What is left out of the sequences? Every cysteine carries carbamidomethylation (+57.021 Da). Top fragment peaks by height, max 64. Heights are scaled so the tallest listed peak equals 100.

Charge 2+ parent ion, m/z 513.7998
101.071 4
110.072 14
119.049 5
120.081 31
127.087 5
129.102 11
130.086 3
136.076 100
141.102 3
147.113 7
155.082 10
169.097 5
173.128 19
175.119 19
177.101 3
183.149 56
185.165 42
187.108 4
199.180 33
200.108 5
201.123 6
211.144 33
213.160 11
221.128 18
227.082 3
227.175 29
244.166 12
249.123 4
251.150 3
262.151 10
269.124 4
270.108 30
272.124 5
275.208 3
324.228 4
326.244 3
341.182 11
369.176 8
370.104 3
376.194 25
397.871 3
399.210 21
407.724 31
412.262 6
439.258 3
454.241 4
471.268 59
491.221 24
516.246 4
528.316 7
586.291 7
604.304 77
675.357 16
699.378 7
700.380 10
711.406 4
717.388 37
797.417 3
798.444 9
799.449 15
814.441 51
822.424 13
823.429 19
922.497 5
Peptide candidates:
1. LVPLLDSNR [very high, 99%]
Modifications: none
Formula: C45H79N13O14
Calculated monoisotopic mass: 1025.5869 Da
Bond coverage: 6 of 8
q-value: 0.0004
Protein: NAD(+) hydrolase SARM1 (SARM1, Q6SZW1)
Residues: 330-338
Taxon: Homo sapiens
Assigned peaks: y1 = 175.12; y3 = 376.19; y4 = 491.22; y5 = 604.30; y6 = 717.39; y7 = 814.44; y7(2+) = 407.72; b2 = 213.16; y5-18 = 586.29; y6-18 = 699.38; y7-17 = 797.42; y7-17(2+) = 399.21; a2 = 185.17; int(PLL) = 324.23; int(PLLD) = 439.26

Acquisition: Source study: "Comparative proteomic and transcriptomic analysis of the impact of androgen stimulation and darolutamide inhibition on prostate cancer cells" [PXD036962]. Sample: Homo sapiens. Conditions of this sample: strain: VCaP; material: prostate cancer cell line. Digestion of the proteins employed trypsin. MS instrument: Q Exactive Plus | fragmentation: HCD.